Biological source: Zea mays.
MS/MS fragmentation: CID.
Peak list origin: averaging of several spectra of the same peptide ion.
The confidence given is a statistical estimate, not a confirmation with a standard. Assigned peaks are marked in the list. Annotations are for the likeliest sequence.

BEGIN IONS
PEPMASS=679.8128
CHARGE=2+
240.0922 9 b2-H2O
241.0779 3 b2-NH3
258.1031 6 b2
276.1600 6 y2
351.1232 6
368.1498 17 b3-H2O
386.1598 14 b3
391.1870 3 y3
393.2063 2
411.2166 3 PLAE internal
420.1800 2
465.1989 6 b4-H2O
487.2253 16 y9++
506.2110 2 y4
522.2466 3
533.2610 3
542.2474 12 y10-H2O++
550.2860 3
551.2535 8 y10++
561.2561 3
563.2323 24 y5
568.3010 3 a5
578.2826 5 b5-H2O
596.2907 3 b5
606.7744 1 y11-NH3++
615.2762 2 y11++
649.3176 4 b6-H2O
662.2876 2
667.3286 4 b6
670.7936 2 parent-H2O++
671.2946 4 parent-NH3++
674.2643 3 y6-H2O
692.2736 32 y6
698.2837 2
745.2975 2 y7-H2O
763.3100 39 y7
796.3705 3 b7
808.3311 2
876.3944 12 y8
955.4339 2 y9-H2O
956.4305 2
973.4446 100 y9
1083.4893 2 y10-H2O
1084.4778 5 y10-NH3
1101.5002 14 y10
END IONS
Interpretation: EQQPLAEGDDTR
Probability correct: 99%
PTMs: none | Elemental formula: C54H87N17O24 | Order taken from the database: T11-R12